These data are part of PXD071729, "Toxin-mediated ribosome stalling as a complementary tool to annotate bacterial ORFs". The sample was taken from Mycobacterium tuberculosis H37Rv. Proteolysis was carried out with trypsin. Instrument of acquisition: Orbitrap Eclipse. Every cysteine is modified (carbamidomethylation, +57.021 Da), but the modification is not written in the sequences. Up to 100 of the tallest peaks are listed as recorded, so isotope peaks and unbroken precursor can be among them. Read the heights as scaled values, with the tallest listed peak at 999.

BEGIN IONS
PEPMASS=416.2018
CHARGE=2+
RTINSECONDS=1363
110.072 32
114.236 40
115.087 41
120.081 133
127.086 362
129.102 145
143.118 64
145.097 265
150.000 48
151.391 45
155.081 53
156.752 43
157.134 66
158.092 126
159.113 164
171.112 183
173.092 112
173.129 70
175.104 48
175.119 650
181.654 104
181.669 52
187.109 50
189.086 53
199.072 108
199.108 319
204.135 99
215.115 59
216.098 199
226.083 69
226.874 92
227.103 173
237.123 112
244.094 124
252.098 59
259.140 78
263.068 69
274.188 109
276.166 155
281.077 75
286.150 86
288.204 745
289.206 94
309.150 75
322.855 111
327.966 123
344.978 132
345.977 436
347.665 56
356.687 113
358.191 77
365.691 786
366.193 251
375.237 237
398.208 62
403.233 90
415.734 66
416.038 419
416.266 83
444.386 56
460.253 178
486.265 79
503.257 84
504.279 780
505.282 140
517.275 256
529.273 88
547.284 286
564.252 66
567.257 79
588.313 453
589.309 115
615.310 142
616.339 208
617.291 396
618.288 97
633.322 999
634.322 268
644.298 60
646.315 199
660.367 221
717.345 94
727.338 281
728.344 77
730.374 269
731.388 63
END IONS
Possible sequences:
1) NEANDLR, 99%
Mods: none; Precursor error: +1.0 ppm; Explained intensity: 21%; Protein: Uncharacterized protein Rv2082 (Rv2082, Q10690); Location: 42-48; Measured neutral mass: 830.389 Da; Order not fixed by the main ion series: none
Fragment ions: 175.119: y1, 288.204: y2, 403.233: y3, 517.275: y4, 259.140: y4++, 588.313: y5, 717.345: y6, 244.094: b2, 158.092: y1-NH3, 286.150: y5-NH3++, 226.083: b2-H2O, 216.098: a2, 289.206: y2 13C